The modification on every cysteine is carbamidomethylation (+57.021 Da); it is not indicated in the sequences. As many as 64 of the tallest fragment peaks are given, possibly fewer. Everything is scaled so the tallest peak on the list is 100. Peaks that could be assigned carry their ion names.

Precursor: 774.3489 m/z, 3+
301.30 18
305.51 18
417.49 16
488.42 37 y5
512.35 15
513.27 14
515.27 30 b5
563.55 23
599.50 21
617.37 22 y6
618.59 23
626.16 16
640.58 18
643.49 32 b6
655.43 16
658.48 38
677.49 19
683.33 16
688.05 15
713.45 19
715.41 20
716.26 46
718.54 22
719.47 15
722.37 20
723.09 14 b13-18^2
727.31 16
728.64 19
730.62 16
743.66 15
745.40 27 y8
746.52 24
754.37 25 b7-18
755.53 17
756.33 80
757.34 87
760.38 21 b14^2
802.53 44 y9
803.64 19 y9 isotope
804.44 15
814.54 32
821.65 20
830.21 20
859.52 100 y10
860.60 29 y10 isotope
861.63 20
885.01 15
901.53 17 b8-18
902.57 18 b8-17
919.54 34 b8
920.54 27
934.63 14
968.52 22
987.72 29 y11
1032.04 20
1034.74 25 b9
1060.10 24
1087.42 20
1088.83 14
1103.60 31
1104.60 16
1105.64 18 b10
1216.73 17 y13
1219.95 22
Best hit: LQDGTQEFDANDQGGGAEGNIGK
Chance of being right: 99%
Mods: none
Calculated mass: 2320.0204 Da
Species: Streptomyces lividans
Precursor neutral mass: 2320.025 Da
Residues the ladder does not order: L1-T5, E7-F8, N11-D12, G16-A17, G19-K23

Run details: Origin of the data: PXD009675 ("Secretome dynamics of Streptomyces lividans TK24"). Sample species: Streptomyces lividans TK24. The proteins were cleaved with trypsin. Fragmentation type: CID. Fragments were measured at unit resolution, so match them within 0.5 m/z.